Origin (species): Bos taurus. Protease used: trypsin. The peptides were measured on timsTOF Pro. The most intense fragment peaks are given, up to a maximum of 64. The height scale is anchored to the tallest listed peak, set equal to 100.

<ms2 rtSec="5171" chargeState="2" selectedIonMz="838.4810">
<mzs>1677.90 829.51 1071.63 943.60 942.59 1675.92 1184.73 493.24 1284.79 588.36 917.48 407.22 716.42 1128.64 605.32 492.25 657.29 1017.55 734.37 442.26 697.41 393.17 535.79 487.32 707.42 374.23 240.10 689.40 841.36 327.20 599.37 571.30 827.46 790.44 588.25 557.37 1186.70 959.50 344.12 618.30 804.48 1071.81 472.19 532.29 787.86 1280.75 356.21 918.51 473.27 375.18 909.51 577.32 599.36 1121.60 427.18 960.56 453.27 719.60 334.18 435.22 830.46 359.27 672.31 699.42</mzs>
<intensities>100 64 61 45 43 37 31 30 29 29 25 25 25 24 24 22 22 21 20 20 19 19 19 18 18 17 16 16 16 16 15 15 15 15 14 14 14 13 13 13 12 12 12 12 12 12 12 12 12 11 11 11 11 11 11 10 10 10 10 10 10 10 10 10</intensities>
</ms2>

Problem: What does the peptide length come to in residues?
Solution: Residue count: 14.

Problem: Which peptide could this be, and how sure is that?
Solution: YTQVLELLQTQLVK
Assignment confidence: 99%
Close rivals: none found

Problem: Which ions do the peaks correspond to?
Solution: 359.27 -> y3, 487.32 -> y4, 588.36 -> y5, 716.42 -> y6, 829.51 -> y7, 942.59 -> y8, 1071.63 -> y9, 1184.73 -> y10, 393.17 -> b3, 492.25 -> b4, 605.32 -> b5, 734.37 -> b6, 960.56 -> b8, 697.41 -> y12-H2O^2+, 442.26 -> int(TQVL)

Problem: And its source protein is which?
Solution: N-sulfoglucosamine sulfohydrolase (SGSH, E1BFX4), residues 465 to 478.

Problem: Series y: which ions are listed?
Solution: y3, y4, y5, y6, y7, y8, y9 and y10.

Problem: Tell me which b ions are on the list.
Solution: b3, b4, b5, b6 and b8.

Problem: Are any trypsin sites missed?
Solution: No missed sites.